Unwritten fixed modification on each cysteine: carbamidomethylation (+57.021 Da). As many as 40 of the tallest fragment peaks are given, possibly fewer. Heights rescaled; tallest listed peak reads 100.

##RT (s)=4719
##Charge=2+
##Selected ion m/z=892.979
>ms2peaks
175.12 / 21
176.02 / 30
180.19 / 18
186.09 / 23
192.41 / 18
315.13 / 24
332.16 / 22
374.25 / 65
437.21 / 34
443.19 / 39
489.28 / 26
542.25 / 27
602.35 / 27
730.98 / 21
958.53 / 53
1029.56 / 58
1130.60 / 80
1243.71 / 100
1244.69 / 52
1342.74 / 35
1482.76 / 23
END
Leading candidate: ANEQVLTAEQVIDKAR (very high, 99%)
Mods: none
Chemical formula: C75H129N23O27
Theoretical neutral mass: 1783.9428 Da
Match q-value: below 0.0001
Protein match: GTP pyrophosphokinase (BATR1942_11530, A0ABM5LZJ3)
Protein positions: 2-17
Residues the ladder does not order: A1-N2, E9-V11, K14-A15
Annotated peaks: 1243.71 y(11) | 1130.60 y(10) | 374.25 y(3) | 1029.56 y(9) | 958.53 y(8) | 443.19 b(4) | 602.35 y(5) | 542.25 b(5) | 489.28 y(4) | 315.13 b(3) | 186.09 b(2) | 175.12 y(1)

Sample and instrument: The sample originates from Bacillus atrophaeus ATCC 9372. Recorded for this sample: strain: ATCC 9372; material: spores; extract: SDS-PAGE single band, trypsin digest. For digestion, trypsin was used. The mass spectrometer was Q Exactive HF.